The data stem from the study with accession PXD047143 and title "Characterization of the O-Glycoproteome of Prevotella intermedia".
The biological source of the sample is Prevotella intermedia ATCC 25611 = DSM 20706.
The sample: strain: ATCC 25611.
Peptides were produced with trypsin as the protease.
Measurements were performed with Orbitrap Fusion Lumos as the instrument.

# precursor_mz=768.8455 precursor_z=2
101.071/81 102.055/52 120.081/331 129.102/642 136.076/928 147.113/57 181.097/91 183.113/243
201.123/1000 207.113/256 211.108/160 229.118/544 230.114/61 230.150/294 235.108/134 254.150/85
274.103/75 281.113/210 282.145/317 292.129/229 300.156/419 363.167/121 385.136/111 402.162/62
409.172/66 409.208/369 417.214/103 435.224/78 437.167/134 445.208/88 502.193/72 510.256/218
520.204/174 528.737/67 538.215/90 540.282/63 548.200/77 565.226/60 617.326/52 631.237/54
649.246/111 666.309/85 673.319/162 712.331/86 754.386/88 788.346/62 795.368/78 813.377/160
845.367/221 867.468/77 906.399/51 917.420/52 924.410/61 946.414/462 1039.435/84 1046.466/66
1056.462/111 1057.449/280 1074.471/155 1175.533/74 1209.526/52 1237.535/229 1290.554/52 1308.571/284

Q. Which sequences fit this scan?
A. EVAYQTGDYTKFD (99%)

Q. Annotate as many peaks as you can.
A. y2 at 281.113; y3 at 409.208; y4 at 510.256; y5 at 673.319; y6 at 788.346; y7 at 845.367; y8 at 946.414; y9 at 1074.471; y10 at 1237.535; y11 at 1308.571; b2 at 229.118; b3 at 300.156; y9-18 at 1056.462; y9-17 at 1057.449; y9-18^2 at 528.737; y11-18 at 1290.554; b2-18 at 211.108; b3-18 at 282.145; b4-18 at 445.208; a1 at 102.055; a2 at 201.123; internal-AY-28 at 207.113; internal-QT at 230.114; internal-TK at 230.150; internal-AY at 235.108; internal-TGD at 274.103; internal-YQ at 292.129; internal-AYQ at 363.167; internal-QTGD at 402.162; internal-TGDY at 437.167; internal-YTKF at 540.282; Imm-Q at 101.071; Imm-F at 120.081; Imm-Y at 136.076

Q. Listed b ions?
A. b2 and b3.